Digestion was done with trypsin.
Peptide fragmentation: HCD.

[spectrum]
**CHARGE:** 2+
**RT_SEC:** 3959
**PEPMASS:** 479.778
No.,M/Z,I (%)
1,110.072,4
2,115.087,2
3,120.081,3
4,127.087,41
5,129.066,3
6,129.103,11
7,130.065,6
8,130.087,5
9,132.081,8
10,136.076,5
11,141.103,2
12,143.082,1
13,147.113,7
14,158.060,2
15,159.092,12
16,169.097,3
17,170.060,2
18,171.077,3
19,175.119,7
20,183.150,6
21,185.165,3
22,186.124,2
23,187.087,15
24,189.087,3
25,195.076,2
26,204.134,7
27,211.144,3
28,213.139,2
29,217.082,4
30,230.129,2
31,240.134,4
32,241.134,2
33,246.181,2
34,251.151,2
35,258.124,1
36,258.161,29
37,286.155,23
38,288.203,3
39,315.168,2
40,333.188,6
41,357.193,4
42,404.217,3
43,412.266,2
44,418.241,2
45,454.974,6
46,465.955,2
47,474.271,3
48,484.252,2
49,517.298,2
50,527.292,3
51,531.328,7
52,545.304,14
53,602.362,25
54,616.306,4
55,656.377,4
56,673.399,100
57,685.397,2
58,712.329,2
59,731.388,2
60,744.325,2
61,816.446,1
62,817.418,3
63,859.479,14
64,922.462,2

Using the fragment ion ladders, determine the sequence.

The precursor ion (m/z 479.778, charge 2+) has a neutral mass of 957.541 Da.

From the C-terminus, the y series, with water plus one proton (19.018) as its origin:
y1 147.113: +128.095 = K
y3 418.241: +271.128 = possibly D + R
y4 531.328: +113.087 = L/I
y5 602.362: +71.034 = A
y6 673.399: +71.037 = A
y7 859.479: +186.080 = W
The gap from the last y ion to the whole peptide (MH+) is 99.07, which corresponds to V

b series from the N-terminal end, starting value H+ (1.007):
b2 286.155: +285.148 = possibly E + R, or V + W
b3 357.193: +71.038 = A

What the steps support is VWAAL{271.128}K; they leave the rest open. Read L as L or I.

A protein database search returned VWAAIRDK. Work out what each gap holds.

The gap of 271.128 is RD, calculated 271.128.
Peptide mass: 957.540 Da (calculated).

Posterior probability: 99%
Assignments:
mz,ion
115.087,int AA-CO
129.103,y(1)-H2O
130.087,y(1)-NH3
143.082,int AA
147.113,y(1)
159.092,W immonium
230.129,int WA-CO
258.124,int WA
258.161,a(2)
286.155,b(2)
357.193,b(3)
412.266,int AAIR
418.241,y(3)
531.328,y(4)
602.362,y(5)
656.377,y(6)-NH3
673.399,y(6)
859.479,y(7)